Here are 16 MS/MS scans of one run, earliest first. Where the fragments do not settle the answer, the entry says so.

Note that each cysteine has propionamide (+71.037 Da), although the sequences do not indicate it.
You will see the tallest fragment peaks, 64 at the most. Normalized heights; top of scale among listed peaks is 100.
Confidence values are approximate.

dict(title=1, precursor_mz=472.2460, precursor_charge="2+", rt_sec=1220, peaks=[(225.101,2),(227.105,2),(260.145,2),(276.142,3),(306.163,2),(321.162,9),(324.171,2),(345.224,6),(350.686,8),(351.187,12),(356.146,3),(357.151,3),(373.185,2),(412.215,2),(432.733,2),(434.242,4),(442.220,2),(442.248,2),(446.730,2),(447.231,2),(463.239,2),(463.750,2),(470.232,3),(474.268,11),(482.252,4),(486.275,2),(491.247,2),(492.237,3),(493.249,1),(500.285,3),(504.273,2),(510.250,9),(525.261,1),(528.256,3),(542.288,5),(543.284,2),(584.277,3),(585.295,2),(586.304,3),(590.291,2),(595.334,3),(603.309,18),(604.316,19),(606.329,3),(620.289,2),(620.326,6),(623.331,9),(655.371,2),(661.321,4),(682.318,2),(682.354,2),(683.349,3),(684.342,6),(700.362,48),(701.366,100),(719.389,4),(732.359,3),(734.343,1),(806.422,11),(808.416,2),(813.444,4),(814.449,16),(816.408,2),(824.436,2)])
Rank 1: HSVWLCK
Conf.: 60%
Other possibilities: anything else (prob. 40%)
Peaks accounted for: b2 (225.101) | y2 (321.162) | b3 (324.171) | y3 (434.242) | p-H2O++ (463.239) | a4 (482.252) | b4-H2O (492.237) | b4 (510.250) | a5 (595.334) | y4 (620.326) | b5 (623.331) | y5 (719.389) | y6 (806.422)

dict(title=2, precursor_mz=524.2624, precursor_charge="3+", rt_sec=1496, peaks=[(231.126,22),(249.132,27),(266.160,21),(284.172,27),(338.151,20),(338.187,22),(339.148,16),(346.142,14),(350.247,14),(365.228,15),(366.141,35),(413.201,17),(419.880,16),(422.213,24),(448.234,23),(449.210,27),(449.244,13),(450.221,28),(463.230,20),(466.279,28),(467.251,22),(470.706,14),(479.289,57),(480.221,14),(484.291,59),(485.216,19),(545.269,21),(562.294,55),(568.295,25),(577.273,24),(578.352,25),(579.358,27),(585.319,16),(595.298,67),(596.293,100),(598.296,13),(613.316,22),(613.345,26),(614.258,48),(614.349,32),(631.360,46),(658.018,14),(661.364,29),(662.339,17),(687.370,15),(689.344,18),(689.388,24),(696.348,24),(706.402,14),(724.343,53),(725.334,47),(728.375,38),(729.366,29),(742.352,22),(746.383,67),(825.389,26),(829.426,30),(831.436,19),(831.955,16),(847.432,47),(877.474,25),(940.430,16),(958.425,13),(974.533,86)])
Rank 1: KHE(-18.01)AFETDFTVHK
Conf.: 65%
Other possibilities: KHEAFE(-18.01)TDFTVHK (prob. 15%); anything else (prob. 20%)
Peaks accounted for (top candidate): b2-NH3 (249.132) | b2 (266.160) | y2 (284.172) | y3-H2O (365.228) | b7++ (413.201) | b4 (448.234) | y4-H2O (466.279) | b8++ (470.706) | y8-NH3++ (480.221) | y4 (484.291) | b5 (595.298) | y5-H2O (613.345) | y5 (631.360) | a6 (696.348) | b6 (724.343) | y6-H2O (728.375) | y6-NH3 (729.366) | y6 (746.383) | b7 (825.389) | y7-H2O (829.426) | y7 (847.432) | b8 (940.430)

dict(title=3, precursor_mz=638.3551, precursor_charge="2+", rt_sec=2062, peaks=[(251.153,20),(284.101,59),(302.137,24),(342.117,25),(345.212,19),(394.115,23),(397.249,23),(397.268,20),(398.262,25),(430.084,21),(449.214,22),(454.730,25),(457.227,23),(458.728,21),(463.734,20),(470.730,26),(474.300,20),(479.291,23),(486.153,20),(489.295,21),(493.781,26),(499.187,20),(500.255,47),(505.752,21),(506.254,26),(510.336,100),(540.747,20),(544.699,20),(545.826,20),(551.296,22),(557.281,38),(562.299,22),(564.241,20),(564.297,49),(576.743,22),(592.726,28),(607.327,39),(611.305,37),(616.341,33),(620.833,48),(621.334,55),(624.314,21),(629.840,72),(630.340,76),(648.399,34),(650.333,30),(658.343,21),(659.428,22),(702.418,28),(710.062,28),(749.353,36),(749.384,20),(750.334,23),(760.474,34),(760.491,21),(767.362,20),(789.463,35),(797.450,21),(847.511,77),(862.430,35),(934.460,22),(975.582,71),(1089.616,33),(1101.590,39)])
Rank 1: WNQSLHLHLK
Conf.: 99%
Other possibilities: none
Chemical formula: C59H90N18O14 | Monoisotopic mass: 1274.6884 Da | Bonds covered: 6 of 9 | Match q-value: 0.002 | Order not shown by the fragments: L5-H6, H8-K10
Peaks accounted for: b2-NH3 (284.101) | y3 (397.249) | y8-H2O++ (479.291) | b4-NH3 (499.187) | y4 (510.336) | b5-H2O (611.305) | p-NH3++ (629.840) | p-NH3++ M+1 (630.340) | y6 (760.491) | y7 (847.511) | b7-NH3 (862.430) | y8 (975.582) | y9 (1089.616)

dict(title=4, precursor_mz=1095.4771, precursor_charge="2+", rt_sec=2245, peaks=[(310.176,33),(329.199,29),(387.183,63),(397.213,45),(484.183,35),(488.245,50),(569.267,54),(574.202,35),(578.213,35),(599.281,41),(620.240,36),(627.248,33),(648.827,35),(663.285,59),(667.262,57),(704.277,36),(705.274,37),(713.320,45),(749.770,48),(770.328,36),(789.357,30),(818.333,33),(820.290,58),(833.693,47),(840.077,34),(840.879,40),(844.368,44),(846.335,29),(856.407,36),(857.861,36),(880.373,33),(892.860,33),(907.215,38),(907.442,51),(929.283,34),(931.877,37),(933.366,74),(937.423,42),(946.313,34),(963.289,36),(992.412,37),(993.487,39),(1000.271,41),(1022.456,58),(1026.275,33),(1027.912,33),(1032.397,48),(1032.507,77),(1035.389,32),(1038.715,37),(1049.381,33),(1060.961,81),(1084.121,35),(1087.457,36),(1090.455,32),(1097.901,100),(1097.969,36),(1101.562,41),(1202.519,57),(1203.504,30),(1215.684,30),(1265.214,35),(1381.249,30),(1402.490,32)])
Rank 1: STEDRDNDVAVTNCAMSYK
Conf.: 60%
Other possibilities: anything else (prob. 40%)
Peaks accounted for: y2 (310.176) | y3 (397.213) | y5 (599.281) | b6 (704.277) | b7 (818.333) | b17-H2O++ (931.877) | b8 (933.366) | y17-H2O++ (992.412) | b11 (1202.519)

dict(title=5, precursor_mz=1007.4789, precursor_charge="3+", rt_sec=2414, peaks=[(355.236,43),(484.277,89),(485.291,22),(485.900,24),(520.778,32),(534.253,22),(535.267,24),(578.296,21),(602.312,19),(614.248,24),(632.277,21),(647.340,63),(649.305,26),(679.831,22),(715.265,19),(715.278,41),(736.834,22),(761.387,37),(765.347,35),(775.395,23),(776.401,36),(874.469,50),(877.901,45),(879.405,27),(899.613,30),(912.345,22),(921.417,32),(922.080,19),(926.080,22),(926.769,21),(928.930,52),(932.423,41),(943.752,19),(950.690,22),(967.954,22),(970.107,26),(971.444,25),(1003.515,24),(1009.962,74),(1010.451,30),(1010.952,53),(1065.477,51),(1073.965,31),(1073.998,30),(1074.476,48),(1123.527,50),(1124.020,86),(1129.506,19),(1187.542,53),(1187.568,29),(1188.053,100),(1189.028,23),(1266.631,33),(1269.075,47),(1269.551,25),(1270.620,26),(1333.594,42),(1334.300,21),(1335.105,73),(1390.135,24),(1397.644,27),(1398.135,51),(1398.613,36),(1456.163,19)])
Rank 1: ILQEYQVQYTPQGDSDN(+0.98)GKENQTVHK
Conf.: 85%
Other possibilities: anything else (prob. 15%)
Chemical formula: C129H198N36O48 | Monoisotopic mass: 3019.4159 Da | Bonds covered: 14 of 25 | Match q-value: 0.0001 | Order not shown by the fragments: Y9-T10, P11-Q12, D14-S15, G18-Q22, T23-K26
Peaks accounted for: b3 (355.236) | b4 (484.277) | y9++ (520.778) | internal LQEY (534.253) | y10++ (578.296) | b5 (647.340) | y13++ (736.834) | y14++ (765.347) | b6 (775.395) | b7 (874.469) | y16++ (877.901) | y18++ (1009.962) | y19-NH3++ (1065.477) | y19++ (1073.998) | y20++ (1123.527) | y20++ M+1 (1124.020) | y21++ (1187.542) | y21++ M+1 (1188.053) | b10 (1266.631) | b22++ (1269.075) | y11 (1270.620) | y23++ (1333.594) | y24++ (1397.644) | y24++ M+1 (1398.135)

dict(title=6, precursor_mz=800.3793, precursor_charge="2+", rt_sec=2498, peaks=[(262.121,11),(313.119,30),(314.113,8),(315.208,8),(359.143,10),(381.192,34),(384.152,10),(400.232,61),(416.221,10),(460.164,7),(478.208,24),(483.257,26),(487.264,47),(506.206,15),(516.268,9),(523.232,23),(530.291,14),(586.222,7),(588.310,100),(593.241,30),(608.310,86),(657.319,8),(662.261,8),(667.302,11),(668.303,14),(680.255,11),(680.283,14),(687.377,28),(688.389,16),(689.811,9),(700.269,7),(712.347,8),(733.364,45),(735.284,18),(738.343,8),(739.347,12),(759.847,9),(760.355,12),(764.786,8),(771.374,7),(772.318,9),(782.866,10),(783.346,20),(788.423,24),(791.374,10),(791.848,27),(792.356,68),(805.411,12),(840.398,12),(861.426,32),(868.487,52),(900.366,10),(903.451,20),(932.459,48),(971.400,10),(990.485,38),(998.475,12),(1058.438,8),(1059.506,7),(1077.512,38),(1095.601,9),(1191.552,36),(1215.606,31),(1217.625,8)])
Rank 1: FGGFNSSDTVTSPQR
Conf.: 99%
Other possibilities: none
Chemical formula: C68H102N20O25 | Monoisotopic mass: 1598.7325 Da | Bonds covered: 10 of 14 | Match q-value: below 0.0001 | Order not shown by the fragments: F1-G3, P13-R15
Peaks accounted for: b3 (262.121) | y3 (400.232) | y4 (487.264) | b5-NH3 (506.206) | b5 (523.232) | y5 (588.310) | b6-NH3 (593.241) | b7-NH3 (680.255) | y6 (687.377) | y13-NH3++ (689.811) | y7 (788.423) | p-H2O++ (791.374) | p-NH3++ (791.848) | y8 (903.451) | y9 (990.485) | y10-H2O (1059.506) | y10 (1077.512) | y11 (1191.552)

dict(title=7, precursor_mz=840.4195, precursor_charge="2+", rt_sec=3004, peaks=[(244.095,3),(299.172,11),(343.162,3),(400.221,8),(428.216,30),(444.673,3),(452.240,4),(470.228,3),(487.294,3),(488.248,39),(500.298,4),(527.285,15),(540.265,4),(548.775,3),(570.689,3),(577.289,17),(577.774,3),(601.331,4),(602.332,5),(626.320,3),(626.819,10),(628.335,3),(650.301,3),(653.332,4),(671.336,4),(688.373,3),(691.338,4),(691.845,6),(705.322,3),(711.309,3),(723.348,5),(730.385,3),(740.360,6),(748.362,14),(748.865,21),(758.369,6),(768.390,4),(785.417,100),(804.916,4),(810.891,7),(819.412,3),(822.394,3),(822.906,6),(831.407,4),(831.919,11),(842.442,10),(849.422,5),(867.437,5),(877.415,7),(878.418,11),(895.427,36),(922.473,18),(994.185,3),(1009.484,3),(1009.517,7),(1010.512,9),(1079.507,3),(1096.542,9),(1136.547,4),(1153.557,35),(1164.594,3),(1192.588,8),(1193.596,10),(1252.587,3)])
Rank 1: AINEVGSSHPSLPSER
Conf.: 99%
Other possibilities: none
Chemical formula: C70H114N22O26 | Monoisotopic mass: 1678.8275 Da | Bonds covered: 11 of 15 | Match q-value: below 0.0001 | Order not shown by the fragments: A1-I2, P13-R16
Peaks accounted for: internal NE (244.095) | b3 (299.172) | internal NEV (343.162) | a4 (400.221) | b4 (428.216) | y4 (488.248) | b5 (527.285) | b11++ (540.265) | y10++ (548.775) | y11++ (577.289) | y5 (601.331) | y12++ (626.819) | b7-H2O (653.332) | b7 (671.336) | y6 (688.373) | y13++ (691.338) | y13++ M+1 (691.845) | b8-H2O (740.360) | y14++ (748.362) | y14++ M+1 (748.865) | b8 (758.369) | y7-NH3 (768.390) | y7 (785.417) | p-H2O++ (831.407) | p-NH3++ (831.919) | a9 (867.437) | b9-H2O (877.415) | b9 (895.427) | y8 (922.473) | y9 (1009.517) | b11 (1079.507) | y10 (1096.542) | y11-NH3 (1136.547) | y11 (1153.557) | b12 (1192.588) | b12 M+1 (1193.596)

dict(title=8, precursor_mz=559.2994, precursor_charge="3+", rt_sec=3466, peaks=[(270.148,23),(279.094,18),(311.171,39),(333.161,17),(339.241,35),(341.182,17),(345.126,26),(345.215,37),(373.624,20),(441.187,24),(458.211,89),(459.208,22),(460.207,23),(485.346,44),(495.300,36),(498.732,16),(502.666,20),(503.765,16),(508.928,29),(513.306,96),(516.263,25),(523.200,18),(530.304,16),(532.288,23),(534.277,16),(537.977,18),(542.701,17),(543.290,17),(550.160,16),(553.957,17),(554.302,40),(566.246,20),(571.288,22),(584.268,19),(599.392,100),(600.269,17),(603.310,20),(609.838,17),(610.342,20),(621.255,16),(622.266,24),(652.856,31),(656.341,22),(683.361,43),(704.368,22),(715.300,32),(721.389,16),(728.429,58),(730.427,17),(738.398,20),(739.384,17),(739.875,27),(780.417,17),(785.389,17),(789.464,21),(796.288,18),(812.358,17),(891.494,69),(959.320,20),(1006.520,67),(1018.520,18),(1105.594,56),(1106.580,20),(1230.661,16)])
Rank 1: (+27.99)-LGQMIVDYENPLKK
Conf.: 75%
Other possibilities: anything else (prob. 25%)
Peaks accounted for: internal PLK (339.241) | b4-NH3 (441.187) | b4 (458.211) | y4 (485.346) | y8++ (503.765) | b5 (571.288) | y5 (599.392) | y10++ (609.838) | y10++ M+1 (610.342) | y6 (728.429) | y12++ (739.384) | b7 (785.389) | y7 (891.494) | y8 (1006.520) | y9 (1105.594)

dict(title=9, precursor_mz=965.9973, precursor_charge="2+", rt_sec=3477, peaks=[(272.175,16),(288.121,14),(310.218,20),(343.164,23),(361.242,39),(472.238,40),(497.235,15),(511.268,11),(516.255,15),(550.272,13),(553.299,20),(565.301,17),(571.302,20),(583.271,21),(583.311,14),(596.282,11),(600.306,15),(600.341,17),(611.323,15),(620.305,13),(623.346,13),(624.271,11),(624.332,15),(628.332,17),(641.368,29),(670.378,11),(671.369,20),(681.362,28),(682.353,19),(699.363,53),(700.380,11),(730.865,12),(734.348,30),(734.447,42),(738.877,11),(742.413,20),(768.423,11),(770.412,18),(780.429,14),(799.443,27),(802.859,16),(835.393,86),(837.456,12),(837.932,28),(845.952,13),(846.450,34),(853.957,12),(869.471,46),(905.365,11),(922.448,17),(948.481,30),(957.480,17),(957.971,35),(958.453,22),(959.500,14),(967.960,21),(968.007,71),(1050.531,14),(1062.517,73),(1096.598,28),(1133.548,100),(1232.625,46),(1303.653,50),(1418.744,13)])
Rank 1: VQN(+0.98)ATLAVANITNADSATR
Conf.: 70%
Other possibilities: VQ(+0.98)NATLAVANITNADSATR (prob. 30%)
Peaks accounted for (top candidate): internal N(+0.98)AT (288.121) | b3 (343.164) | b5-H2O (497.235) | y6 (620.305) | b6 (628.332) | a7 (671.369) | b7-H2O (681.362) | b7-NH3 (682.353) | b7 (699.363) | y7 (734.348) | b8-H2O (780.429) | y8 (835.393) | b9 (869.471) | y9 (948.481) | p-NH3++ (957.480) | y10 (1062.517) | b11 (1096.598) | y11 (1133.548) | y12 (1232.625) | y13 (1303.653)

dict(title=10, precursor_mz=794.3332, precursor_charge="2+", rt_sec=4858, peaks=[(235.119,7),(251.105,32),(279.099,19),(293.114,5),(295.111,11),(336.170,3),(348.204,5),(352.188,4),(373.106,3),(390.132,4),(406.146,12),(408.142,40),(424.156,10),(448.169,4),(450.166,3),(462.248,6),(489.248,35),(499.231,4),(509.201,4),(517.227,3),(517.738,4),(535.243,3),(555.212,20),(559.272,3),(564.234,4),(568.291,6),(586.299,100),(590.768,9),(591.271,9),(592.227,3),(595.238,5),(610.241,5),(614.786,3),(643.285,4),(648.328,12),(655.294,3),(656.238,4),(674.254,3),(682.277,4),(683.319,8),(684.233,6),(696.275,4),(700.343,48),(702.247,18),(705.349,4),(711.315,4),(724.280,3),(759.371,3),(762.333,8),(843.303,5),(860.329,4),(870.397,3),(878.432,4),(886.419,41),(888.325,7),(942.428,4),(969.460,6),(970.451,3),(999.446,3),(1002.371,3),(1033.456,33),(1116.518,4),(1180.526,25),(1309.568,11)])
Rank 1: DYEFM(+15.99)WNPHLGY
Conf.: 99%
Other possibilities: none
Chemical formula: C75H94N16O21S | Monoisotopic mass: 1586.6500 Da | Bonds covered: 8 of 11 | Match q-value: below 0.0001 | Order not shown by the fragments: D1-Y2, L10-Y12
Peaks accounted for: internal PH (235.119) | a2 (251.105) | b2 (279.099) | internal YE (293.114) | internal FM(+15.99) (295.111) | internal PHL (348.204) | y3 (352.188) | b3-H2O (390.132) | internal EFM(+15.99)-H2O (406.146) | b3 (408.142) | internal EFM(+15.99) (424.156) | internal M(+15.99)WN (448.169) | internal NPHL (462.248) | y4 (489.248) | internal WNPH (535.243) | b4 (555.212) | y5 (586.299) | y9++ (590.768) | y9++ M+1 (591.271) | internal FM(+15.99)WN (595.238) | y10++ (655.294) | a5 (674.254) | y6-NH3 (683.319) | b5-H2O (684.233) | y6 (700.343) | b5 (702.247) | p-CH4SO++ (762.333) | a6 (860.329) | y7 (886.419) | b6 (888.325) | y8-CH4SO (969.460) | b7 (1002.371) | y8 (1033.456) | y9 (1180.526) | y10 (1309.568)

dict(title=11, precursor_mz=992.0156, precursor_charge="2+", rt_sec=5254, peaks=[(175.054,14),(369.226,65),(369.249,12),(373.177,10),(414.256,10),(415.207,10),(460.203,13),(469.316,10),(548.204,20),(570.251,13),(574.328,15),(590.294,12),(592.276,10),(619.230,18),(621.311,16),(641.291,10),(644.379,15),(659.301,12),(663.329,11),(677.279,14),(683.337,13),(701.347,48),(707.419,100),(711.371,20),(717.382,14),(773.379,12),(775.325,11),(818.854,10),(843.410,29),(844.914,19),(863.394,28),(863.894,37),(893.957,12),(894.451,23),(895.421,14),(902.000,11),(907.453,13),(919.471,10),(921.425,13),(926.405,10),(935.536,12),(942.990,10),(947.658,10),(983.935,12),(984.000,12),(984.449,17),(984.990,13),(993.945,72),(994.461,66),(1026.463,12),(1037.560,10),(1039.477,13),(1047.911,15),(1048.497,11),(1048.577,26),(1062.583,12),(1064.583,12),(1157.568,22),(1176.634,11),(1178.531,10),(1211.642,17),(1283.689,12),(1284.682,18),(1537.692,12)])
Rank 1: N(+0.98)GSSIQIAFEEVPQLPPR
Conf.: 90%
Other possibilities: none
Chemical formula: C88H139N23O29 | Monoisotopic mass: 1982.0109 Da | Bonds covered: 7 of 17 | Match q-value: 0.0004 | Order not shown by the fragments: N1-I5, Q6-I7, E11-V12, P13-L15, P16-R18
Peaks accounted for: y3 (369.226) | b5 (460.203) | b6-H2O (570.251) | b7-H2O (683.337) | b7 (701.347) | y6 (707.419) | y8 (935.536) | b10 (1048.497) | y9 (1064.583) | y10 (1211.642)

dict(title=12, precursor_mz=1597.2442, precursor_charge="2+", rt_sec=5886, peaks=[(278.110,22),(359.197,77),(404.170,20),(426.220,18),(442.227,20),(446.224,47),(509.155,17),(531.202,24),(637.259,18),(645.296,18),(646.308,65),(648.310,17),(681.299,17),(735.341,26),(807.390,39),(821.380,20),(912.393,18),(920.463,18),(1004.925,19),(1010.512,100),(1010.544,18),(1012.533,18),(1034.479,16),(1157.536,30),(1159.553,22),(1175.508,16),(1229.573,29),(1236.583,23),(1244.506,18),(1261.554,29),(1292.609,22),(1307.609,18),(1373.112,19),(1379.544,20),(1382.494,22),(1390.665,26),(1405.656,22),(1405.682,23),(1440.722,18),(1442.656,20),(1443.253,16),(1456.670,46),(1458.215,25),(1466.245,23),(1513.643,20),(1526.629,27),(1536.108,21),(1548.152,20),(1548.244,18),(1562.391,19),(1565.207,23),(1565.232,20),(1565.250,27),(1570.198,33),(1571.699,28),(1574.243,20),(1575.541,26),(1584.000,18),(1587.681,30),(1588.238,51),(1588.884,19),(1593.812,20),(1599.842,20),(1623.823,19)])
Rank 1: NPVNYFAEVEQIAFDPSN(+0.98)M(+15.99)PPGIEASPDK
Conf.: 65%
Other possibilities: anything else (prob. 35%)
Peaks accounted for: y3 (359.197) | internal EQIA (442.227) | y4 (446.224) | y6 (646.308) | b6 (735.341) | y10 (1010.512) | b9 (1034.479) | y11 (1157.536) | y14 (1456.670) | p-CH4SO++ (1565.232) | y15 (1571.699) | p-H2O++ (1588.238)

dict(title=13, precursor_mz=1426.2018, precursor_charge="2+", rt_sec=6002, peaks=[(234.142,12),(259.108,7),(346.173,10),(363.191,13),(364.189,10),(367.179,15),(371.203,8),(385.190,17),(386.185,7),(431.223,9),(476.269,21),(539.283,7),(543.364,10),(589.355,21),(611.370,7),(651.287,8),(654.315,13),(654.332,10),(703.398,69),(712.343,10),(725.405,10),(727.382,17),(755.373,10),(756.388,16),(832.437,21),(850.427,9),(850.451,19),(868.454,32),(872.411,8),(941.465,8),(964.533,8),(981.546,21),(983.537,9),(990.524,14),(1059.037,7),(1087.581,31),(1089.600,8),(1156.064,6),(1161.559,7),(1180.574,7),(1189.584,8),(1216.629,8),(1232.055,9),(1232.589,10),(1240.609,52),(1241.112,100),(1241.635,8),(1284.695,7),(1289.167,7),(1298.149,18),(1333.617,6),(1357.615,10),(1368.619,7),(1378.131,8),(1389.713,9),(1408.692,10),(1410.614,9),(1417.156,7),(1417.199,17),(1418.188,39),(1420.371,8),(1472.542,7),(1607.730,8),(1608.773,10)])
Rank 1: EQIPWTLIDFYDNQ(+0.98)PCINLIESK
Conf.: 70%
Other possibilities: EQIPWTLIDFYDN(+0.98)QPCINLIESK (prob. 25%)
Peaks accounted for (top candidate): y2 (234.142) | y3 (363.191) | internal PWT-H2O (367.179) | internal PWT (385.190) | y4 (476.269) | y5 (589.355) | b5 (654.332) | y6 (703.398) | internal PCINLI (725.405) | a6 (727.382) | b6 (755.373) | b7-H2O (850.451) | b7 (868.454) | b8 (981.546) | y8 (990.524) | y9 (1087.581) | y10 (1216.629) | y20-NH3++ (1232.589) | y20++ (1241.112) | p-H2O++ (1417.199) | y13 (1608.773)

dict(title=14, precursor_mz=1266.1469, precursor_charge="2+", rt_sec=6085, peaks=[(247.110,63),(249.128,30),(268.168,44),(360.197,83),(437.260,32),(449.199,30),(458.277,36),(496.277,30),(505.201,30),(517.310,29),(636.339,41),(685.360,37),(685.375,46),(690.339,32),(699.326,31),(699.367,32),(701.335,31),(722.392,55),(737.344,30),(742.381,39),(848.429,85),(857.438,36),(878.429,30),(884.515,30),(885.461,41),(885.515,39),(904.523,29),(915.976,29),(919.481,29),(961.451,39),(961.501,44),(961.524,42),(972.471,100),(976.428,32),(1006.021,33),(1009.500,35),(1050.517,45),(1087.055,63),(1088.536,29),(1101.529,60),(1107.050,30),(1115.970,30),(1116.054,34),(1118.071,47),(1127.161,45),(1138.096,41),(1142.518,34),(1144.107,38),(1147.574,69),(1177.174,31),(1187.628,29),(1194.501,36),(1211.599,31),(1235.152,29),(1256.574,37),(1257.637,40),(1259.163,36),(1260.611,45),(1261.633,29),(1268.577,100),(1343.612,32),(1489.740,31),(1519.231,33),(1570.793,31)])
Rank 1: M(+15.99)VIPDLYLNAGGVTVSYFEWLK
Conf.: 90%
Other possibilities: none
Chemical formula: C120H179N25O33S | Monoisotopic mass: 2530.2818 Da | Bonds covered: 9 of 21 | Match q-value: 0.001 | Order not shown by the fragments: M1-V2, P4-L6, N9-G12, V13-V15, F18-K22
Peaks accounted for: b2 (247.110) | b3 (360.197) | b6 (685.360) | y5 (722.392) | b7 (848.429) | y6 (885.461) | b8 (961.501) | y7 (972.471) | p-NH3++ (1257.637) | b12 (1260.611) | y14 (1570.793)

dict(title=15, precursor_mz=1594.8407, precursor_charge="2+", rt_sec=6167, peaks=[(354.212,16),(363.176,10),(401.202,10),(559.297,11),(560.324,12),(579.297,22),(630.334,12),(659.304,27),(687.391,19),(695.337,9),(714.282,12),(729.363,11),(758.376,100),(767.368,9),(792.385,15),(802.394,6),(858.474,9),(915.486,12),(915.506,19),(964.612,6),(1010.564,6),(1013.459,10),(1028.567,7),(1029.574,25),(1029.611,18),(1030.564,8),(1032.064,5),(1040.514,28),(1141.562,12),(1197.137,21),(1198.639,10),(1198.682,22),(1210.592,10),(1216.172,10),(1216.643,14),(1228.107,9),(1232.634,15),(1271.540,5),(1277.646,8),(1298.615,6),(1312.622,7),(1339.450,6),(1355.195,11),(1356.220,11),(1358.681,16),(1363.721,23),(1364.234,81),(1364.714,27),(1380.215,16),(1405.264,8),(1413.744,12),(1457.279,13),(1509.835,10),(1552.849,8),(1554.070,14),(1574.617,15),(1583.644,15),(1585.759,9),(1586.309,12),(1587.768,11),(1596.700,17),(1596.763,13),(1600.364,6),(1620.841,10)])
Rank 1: FQSVPAQPGQTSPLLQ(+0.98)YFGILLDQGQLNK
Conf.: 60%
Other possibilities: FQSVPAQPGQTSPLLQYFGILLDQGQLNK picked at isotope +1 (prob. 25%); anything else (prob. 15%)
Peaks accounted for (top candidate): b5 (559.297) | b6 (630.334) | y6 (687.391) | b7 (758.376) | y7 (802.394) | y8 (915.486) | y9-H2O (1010.564) | y9 (1028.567) | b10 (1040.514) | b11 (1141.562) | y11 (1198.682) | b12-H2O (1210.592) | y25-H2O++ (1355.195) | y25++ (1364.234) | y26-NH3++ (1405.264) | y26++ (1413.744) | y27++ (1457.279) | p-NH3++ (1586.309) | y14-NH3 (1620.841)

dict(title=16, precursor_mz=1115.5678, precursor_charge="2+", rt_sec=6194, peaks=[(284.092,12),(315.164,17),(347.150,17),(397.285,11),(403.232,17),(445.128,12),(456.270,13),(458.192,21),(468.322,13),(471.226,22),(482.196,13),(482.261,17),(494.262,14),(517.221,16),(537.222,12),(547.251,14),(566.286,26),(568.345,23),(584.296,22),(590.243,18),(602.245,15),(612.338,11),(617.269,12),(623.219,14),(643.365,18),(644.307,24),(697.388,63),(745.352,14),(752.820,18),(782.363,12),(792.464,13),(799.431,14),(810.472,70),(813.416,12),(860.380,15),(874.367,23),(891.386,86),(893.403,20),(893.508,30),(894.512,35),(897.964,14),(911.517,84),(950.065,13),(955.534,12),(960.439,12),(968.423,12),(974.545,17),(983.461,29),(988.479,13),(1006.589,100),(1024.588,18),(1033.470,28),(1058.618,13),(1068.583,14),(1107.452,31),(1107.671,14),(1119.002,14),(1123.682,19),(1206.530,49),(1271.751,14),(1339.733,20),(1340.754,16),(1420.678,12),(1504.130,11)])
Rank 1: EGGVQLLLTIVDTPGFGDAVDN
Conf.: 90%
Other possibilities: none
Chemical formula: C98H156N24O35 | Monoisotopic mass: 2229.1165 Da | Bonds covered: 10 of 21 | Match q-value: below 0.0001 | Order not shown by the fragments: E1-Q5, D12-T13, P14-F16, G17-A19, V20-N22
Peaks accounted for: y3 (347.150) | internal QLLL (468.322) | b5 (471.226) | b6-H2O (566.286) | b6 (584.296) | y6 (590.243) | b7 (697.388) | b8-H2O (792.464) | b8 (810.472) | y9-NH3 (874.367) | y9 (891.386) | b9-H2O (893.508) | b9 (911.517) | b10-H2O (1006.589) | b10 (1024.588) | y11 (1107.452) | b11 (1123.682) | y12 (1206.530) | b13 (1339.733) | y14 (1420.678)

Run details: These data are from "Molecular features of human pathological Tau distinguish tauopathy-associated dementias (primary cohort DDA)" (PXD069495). The sample was sourced from Homo sapiens. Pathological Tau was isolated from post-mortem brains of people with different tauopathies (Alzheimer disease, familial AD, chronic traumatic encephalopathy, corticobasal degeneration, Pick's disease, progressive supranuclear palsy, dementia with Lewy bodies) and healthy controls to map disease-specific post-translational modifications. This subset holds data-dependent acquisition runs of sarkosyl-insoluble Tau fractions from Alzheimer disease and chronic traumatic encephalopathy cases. The sample: material: cerebral cortex; clinical group: chronic traumatic encephalopathy; extract: sarkosyl-insoluble fraction. Proteolytic enzyme: trypsin. Tandem mass spectra were obtained on timsTOF Pro.